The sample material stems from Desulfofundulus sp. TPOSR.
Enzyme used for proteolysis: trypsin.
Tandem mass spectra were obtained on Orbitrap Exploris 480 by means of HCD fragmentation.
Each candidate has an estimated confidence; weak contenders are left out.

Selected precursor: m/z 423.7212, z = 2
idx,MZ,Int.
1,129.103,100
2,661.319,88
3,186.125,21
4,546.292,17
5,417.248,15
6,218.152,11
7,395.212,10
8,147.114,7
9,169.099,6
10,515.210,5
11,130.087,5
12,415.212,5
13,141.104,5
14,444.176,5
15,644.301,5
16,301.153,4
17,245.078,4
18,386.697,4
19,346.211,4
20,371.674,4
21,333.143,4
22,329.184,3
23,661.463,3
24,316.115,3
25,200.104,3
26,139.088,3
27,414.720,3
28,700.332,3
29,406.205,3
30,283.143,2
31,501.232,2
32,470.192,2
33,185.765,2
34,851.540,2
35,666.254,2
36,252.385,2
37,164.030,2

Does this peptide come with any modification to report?
No, nothing to report.

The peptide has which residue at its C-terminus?
Lysine, symbol K.

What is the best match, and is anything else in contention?
GKDEAQAK
Assignment confidence: 99%
Not ruled out: none

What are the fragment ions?
ion	m/z
y1-H2O	129.103
y1-NH3	130.087
y1	147.114
b2-NH3	169.099
b2	186.125
internal-AQ	200.104
y2	218.152
internal-DE	245.078
b3-H2O	283.143
b3	301.153
internal-DEA	316.115
y3-NH3	329.184
y3	346.211
y7-NH3^2+	386.697
y7^2+	395.212
p-H2O^2+	414.720
p-NH3^2+	415.212
y4	417.248
internal-DEAQ	444.176
b5	501.232
y5	546.292
y6	661.319
b7	700.332

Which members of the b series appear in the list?
b2, b3, b5 and b7.

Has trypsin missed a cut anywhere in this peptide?
missed=1; after K2.

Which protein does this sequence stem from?
3-methyl-2-oxobutanoate hydroxymethyltransferase (panB, A0A1M6DZG1, Desulfofundulus thermosubterraneus), residues 158 to 165.

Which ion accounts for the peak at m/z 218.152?
The ion observed at m/z 218.152 is y2. It represents the last 2 residues (AK), charge 1+.